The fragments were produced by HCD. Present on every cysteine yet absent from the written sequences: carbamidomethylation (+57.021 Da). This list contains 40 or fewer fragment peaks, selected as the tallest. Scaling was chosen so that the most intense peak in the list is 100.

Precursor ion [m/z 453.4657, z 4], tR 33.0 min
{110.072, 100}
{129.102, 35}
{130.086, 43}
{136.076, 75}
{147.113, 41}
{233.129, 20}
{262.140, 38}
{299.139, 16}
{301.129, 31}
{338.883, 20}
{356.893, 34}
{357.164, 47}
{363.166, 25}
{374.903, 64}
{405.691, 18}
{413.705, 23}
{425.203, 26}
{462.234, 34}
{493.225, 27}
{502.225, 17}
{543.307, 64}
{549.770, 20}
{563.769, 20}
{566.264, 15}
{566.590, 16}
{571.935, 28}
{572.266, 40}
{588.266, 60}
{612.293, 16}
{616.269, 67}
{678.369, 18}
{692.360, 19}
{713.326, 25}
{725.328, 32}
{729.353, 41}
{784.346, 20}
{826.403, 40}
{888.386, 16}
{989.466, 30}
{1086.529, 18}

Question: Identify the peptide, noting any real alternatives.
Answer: PNTREDLPYHYYDK
ID confidence: 0.99

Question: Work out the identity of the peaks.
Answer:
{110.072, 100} immonium H
{129.102, 35} y1-H2O
{130.086, 43} y1-NH3
{136.076, 75} immonium Y
{147.113, 41} y1
{233.129, 20} unknown
{262.140, 38} y2
{299.139, 16} unknown
{301.129, 31} int YH
{338.883, 20} unknown
{356.893, 34} unknown
{357.164, 47} b6++
{363.166, 25} y5++
{374.903, 64} unknown
{405.691, 18} unknown
{413.705, 23} b7++
{425.203, 26} y3
{462.234, 34} b8++
{493.225, 27} y7++
{502.225, 17} int TRED
{543.307, 64} unknown
{549.770, 20} y8++
{563.769, 20} unknown
{566.264, 15} unknown
{566.590, 16} unknown
{571.935, 28} y13+++
{572.266, 40} y13+++ 13C
{588.266, 60} y4
{612.293, 16} b10++
{616.269, 67} unknown
{678.369, 18} unknown
{692.360, 19} unknown
{713.326, 25} b6
{725.328, 32} y5
{729.353, 41} unknown
{784.346, 20} unknown
{826.403, 40} b7
{888.386, 16} y6
{989.466, 30} unknown
{1086.529, 18} b9

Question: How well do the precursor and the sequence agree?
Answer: The error is +0.8 ppm, given a calculated m/z of 453.4653.